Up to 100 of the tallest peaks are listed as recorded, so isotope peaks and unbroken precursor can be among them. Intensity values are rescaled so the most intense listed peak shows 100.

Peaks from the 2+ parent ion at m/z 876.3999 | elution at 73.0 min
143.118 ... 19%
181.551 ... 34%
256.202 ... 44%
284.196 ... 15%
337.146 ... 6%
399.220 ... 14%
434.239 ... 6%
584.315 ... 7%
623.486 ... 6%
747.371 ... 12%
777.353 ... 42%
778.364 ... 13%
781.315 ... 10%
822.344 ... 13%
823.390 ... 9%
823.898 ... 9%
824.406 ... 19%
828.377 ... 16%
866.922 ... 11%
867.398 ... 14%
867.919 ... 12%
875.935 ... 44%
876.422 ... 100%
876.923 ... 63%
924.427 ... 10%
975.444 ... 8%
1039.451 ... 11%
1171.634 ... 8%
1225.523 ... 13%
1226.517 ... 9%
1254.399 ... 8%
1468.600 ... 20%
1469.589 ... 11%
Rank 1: [Carbamidomethyl]-ILDQGEDFPASEM[Oxidation]AR
Estimated confidence: tentative, 55%
Measured neutral mass: 1750.785 Da
Explained peaks: a1 143.118, a2 256.202, b2 284.196, b3 399.220, b5 584.315, y7 777.353, y7 isotope 778.364, b7 828.377, p-H2O²⁺ 867.398, y8 924.427, b8 975.444, y9 1039.451, y11 1225.523, y11 isotope 1226.517, y13 1468.600

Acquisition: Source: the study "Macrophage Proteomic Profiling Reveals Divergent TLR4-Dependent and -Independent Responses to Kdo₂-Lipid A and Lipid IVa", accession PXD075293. The sample was sourced from Mus musculus. Experimental condition: strain: immortalized bone-marrow-derived macrophages (iBMDM); material: cells; genotype: wild type; treatment: Pam3CSK4 priming then transfected Kdo2-lipid A (double stimulation); time: 6 h priming then 24 h transfection. Proteins were proteolysed with trypsin. Data were collected with HCD fragmentation on LTQ Orbitrap Elite.